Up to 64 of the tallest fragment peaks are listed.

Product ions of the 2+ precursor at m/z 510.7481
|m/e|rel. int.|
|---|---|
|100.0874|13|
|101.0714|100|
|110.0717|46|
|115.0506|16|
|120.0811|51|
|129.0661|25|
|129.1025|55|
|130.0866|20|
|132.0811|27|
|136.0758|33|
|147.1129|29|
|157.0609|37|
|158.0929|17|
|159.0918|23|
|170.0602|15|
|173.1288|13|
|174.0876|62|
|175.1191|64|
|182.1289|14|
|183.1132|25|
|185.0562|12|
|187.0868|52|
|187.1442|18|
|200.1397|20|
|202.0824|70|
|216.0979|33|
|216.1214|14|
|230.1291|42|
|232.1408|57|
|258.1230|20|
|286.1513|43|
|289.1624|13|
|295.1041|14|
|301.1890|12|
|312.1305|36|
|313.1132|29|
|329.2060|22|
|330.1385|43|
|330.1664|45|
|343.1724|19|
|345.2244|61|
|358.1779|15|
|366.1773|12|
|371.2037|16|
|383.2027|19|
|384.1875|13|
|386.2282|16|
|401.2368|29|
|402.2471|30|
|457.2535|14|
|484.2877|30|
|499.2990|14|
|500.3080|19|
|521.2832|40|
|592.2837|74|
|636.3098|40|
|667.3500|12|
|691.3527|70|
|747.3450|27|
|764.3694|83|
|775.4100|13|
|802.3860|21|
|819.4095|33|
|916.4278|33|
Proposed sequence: NSSFQQPGR 0.65 or something unlisted 0.35
Neutral mass: 1019.482 Da
Identified fragments: 101.0714: imm Q, 120.0811: imm F, 158.0929: y1-NH3, 174.0876: a2, 175.1191: y1, 185.0562: b2-NH3, 202.0824: b2, 232.1408: y2, 358.1779: y6-NH3 2+, 457.2535: y4, 802.3860: y7-NH3, 819.4095: y7

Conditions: The sample was sourced from Homo sapiens. Recorded for this sample: strain: VCaP; material: prostate cancer cell line. Digest: trypsin. Instrument = Q Exactive Plus; fragmentation = HCD.